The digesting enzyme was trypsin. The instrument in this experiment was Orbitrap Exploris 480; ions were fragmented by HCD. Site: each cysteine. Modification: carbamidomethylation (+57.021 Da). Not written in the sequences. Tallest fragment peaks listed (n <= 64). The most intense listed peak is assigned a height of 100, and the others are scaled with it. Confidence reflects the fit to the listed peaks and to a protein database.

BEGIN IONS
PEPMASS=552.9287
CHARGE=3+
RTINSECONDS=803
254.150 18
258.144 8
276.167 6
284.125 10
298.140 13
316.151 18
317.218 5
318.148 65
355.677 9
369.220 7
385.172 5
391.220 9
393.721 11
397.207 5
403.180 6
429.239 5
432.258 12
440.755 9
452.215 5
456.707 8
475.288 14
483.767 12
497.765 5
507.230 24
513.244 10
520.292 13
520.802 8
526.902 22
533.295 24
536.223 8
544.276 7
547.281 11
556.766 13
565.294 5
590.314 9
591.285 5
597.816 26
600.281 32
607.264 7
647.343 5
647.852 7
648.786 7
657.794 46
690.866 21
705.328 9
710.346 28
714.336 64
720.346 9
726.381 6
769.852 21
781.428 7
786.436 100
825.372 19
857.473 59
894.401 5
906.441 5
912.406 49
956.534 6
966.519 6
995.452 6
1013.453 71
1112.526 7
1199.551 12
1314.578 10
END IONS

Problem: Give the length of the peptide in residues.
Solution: Peptide length = 14 residues.

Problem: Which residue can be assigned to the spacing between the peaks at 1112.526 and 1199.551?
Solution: Measured gap 87.025 versus residue mass 87.032: a match to serine (S).

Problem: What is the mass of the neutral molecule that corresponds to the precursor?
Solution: It comes to 1655.764 Da, via (m/z − 1.00728) × 3.

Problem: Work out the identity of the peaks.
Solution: y2-H2O (258.144) | internal IDS-H2O (298.140) | internal IDS (316.151) | y5++ (355.677) | internal DSVT (403.180) | y3 (432.258) | y7++ (456.707) | y8++ (507.230) | y4 (547.281) | y9++ (556.766) | y10++ (600.281) | y11-H2O++ (648.786) | y11++ (657.794) | y12-H2O++ (705.328) | y5 (710.346) | y12++ (714.336) | y13-NH3++ (769.852) | y6 (825.372) | y7-H2O (894.401) | y7 (912.406) | y8-H2O (995.452) | y8 (1013.453) | y9 (1112.526) | y10 (1199.551) | y11 (1314.578)

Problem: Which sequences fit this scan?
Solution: TQIDSVTSDYDREK (confidence 0.99)

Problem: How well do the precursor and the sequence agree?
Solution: m/z calculated: 552.9286. Resulting error: +0.2 ppm.

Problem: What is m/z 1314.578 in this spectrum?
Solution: m/z 1314.578 represents y11, namely the last 11 residues (DSVTSDYDREK), charge 1+.

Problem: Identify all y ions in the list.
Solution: y3, y4, y5, y6, y7, y8, y9, y10, y11 and y12.

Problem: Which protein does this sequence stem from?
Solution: Chaperonin GroEL 1 (groEL1, Q1D3Y5), residues 351 to 364.